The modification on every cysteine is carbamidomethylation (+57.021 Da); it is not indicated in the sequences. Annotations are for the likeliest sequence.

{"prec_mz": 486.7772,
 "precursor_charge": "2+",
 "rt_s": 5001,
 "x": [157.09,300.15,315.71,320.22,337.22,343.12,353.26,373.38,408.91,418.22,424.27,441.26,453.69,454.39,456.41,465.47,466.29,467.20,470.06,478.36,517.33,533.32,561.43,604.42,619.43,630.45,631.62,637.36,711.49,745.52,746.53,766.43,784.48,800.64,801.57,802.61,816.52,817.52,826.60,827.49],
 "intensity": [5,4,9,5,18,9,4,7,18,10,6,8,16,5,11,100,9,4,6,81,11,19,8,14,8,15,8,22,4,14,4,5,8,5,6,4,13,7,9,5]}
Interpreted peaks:
418.22: y3
517.33: y4
630.45: y5
315.71: y5^2
745.52: y6
373.38: y6^2
816.52: y7
408.91: y7^2
157.09: b1
343.12: b3
456.41: b4
711.49: b6
826.60: b7
631.62: y5 iso1
746.53: y6 iso1
817.52: y7 iso1
827.49: b7 iso1
Proposed peptide: (carb)-IADLVRDK
Conf.: high
Mods: carbamylation on the N-terminus
Elemental formula: C41H73N13O14
Theoretical neutral mass: 971.5400 Da
Bond coverage: 7 of 7
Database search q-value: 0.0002
Source protein: DNA gyrase subunit A (gyrA, P05653)
Position in protein: 277-284
Species: Bacillus subtilis
Precursor neutral mass: 971.540 Da

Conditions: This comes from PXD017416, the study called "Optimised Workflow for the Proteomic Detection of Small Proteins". The sample comes from Bacillus subtilis subsp. subtilis str. 168. The sample: strain: 168 trp+; material: cells; extract: Lys-C digest; method: LTQ Orbitrap Elite, CID. Peptides were fragmented with CID. Expect fragment mass errors of up to 0.5 m/z.